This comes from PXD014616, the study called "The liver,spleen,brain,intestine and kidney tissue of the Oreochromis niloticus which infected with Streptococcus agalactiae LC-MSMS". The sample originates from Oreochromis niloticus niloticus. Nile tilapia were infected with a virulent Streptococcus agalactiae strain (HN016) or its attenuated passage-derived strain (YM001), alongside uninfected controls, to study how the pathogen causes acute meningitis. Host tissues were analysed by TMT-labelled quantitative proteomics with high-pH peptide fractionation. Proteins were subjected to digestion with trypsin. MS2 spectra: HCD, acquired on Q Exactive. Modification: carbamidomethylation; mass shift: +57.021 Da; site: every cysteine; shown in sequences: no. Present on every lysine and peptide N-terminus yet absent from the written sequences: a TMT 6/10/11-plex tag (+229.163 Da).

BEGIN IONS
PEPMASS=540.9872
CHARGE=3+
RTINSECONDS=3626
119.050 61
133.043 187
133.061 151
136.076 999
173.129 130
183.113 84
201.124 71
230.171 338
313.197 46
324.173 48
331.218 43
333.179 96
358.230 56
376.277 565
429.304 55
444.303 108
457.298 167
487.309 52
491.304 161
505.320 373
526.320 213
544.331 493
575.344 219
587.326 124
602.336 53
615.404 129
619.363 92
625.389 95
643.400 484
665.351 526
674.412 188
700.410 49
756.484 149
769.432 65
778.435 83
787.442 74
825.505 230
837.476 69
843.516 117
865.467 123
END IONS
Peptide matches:
1) AGVSVLSLCEK 0.99
Calculated monoisotopic mass: 1619.9322 Da
Precursor error: +4.7 ppm
Cleavages seen: 9 of 10
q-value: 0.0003
Protein: Proliferation-associated 2G4, b (pa2g4b, I3K2G4)
Species: Oreochromis niloticus
Precursor neutral mass: 1619.940 Da
Ions assigned: {"y1": 376.277, "y2": 505.320, "y3": 665.351, "y3 2+": 333.179, "y4": 778.435, "y5": 865.467, "b2": 358.230, "b3": 457.298, "b4": 544.331, "b5": 643.400, "b6": 756.484, "b7": 843.516, "y2-H2O": 487.309, "y3-H2O 2+": 324.173, "b4-H2O": 526.320, "b5-H2O": 625.389, "b7-H2O": 825.505, "a3": 429.304, "a5": 615.404, "internal LS-CO": 173.129, "internal LS-H2O": 183.113, "internal LS": 201.124, "imm(C(cam))": 133.043, "intact tag": 230.171}